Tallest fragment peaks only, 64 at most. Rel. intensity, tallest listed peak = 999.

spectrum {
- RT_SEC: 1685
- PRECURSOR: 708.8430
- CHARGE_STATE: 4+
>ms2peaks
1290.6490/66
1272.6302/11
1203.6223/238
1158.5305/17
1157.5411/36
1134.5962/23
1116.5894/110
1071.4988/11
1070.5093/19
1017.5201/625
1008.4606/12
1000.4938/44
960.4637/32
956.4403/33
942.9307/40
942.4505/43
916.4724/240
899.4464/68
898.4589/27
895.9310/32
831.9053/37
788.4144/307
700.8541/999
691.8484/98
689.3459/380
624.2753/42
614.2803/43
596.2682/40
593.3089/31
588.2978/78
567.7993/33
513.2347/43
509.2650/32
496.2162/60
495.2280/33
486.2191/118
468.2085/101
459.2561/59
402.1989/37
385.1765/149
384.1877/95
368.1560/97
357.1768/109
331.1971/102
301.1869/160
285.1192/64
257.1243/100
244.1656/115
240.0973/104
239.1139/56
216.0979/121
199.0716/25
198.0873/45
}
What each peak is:
mz,ion
301.19,y3 +PGK
257.12,b2 +QQ
385.18,b3 +Q
513.23,b4 +Q
831.91,y14-NH3++
895.93,y15-NH3++
239.11,b2-H2O
240.10,b2-NH3
368.16,b3-NH3
495.23,b4-H2O
496.22,b4-NH3
624.28,b5-NH3
1008.46,b8-NH3
1070.51,b17-H2O++
Top hit: QQQQQQQQQQQQQQQHVTSWPGK [60%]; else something else [40%]

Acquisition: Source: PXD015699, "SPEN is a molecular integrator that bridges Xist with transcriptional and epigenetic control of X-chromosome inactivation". Organism(s): Mus musculus. Conditions of this sample: material: nuclear extract; extract: GFP-trap immunoprecipitate. The sample was digested using trypsin. Acquired on Q Exactive HF-X with HCD.